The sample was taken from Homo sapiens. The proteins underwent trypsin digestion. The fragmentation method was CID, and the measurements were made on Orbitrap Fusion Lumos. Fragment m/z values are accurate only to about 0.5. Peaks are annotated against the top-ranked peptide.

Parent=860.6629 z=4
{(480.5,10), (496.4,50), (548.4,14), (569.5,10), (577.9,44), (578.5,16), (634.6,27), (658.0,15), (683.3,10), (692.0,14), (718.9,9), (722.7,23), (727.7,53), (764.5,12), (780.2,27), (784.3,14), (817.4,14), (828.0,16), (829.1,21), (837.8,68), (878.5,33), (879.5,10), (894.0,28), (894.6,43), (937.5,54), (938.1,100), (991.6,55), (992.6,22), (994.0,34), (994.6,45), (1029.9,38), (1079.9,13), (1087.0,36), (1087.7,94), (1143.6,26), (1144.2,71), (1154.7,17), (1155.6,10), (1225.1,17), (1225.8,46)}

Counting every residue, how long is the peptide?
It contains 28 residues.

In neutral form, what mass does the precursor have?
3438.622 Da; that is (m/z − 1.00728) times 4.

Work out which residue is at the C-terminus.
Arginine (R).

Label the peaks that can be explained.
  480.5 y8²⁺
  548.4 b3
  634.6 b9²⁺
  658.0 y11²⁺
  722.7 y12²⁺
  764.5 b5
  780.2 y13²⁺
  817.4 y21³⁺
  837.8 y14²⁺
  878.5 b6
  879.5 b6 M+1
  894.0 y15²⁺
  937.5 y16²⁺
  991.6 b7
  992.6 b7 M+1
  994.0 y17²⁺
  1029.9 y18²⁺
  1087.0 y19²⁺
  1143.6 y20²⁺
  1154.7 b8
  1155.6 b8 M+1
  1225.1 y21²⁺

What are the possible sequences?
[TMT6plex]-C[Carbamidomethyl]SASENLYLDALSLDDEPEEPPAHRPER
Confidence in the match: secure, 99%